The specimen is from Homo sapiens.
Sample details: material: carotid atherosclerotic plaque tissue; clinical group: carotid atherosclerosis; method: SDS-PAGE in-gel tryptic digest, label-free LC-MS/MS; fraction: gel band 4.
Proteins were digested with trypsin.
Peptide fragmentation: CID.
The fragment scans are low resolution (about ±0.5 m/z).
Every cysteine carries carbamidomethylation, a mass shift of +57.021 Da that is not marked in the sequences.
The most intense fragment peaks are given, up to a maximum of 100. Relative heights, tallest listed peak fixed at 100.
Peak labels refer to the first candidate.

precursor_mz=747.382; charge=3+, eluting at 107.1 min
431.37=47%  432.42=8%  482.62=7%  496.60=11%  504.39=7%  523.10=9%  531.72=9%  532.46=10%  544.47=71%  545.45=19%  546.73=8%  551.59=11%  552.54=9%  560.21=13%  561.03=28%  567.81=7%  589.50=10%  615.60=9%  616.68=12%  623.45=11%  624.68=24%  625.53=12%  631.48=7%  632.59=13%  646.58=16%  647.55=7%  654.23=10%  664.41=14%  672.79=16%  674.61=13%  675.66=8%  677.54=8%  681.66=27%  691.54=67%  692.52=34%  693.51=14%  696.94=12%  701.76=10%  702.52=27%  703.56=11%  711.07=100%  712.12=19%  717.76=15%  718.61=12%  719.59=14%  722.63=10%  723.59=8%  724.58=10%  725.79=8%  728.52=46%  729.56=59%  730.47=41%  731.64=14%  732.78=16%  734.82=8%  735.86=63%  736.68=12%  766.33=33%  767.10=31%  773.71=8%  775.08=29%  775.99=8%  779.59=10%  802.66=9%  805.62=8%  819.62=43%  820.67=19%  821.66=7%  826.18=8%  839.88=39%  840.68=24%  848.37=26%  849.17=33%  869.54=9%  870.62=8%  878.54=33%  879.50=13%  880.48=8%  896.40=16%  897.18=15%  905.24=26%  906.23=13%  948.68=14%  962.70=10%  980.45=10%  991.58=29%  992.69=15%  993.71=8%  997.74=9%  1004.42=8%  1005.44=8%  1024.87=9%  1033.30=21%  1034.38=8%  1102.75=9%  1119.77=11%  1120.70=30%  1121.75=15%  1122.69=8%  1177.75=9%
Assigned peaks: 431.37 b4+; 432.42 b4+ 13C; 504.39 y4+; 544.47 b5+; 545.45 b5+ 13C; 561.03 y9++ or b10++; 632.59 y5+; 681.66 b12++; 719.59 y6+; 849.17 y14++; 1120.70 y9+ or b10+
Assignment: K[+14.0157]NSSIIGDYKQICSQLSER, 0.85 or another sequence or form, 0.15
Molecular formula: C94H158N28O33S
Calculated mass: 2239.1267 Da
Observed mass: 2239.124 Da
Residues whose order the peaks leave open: K1-S4, I6-I12, L16-R19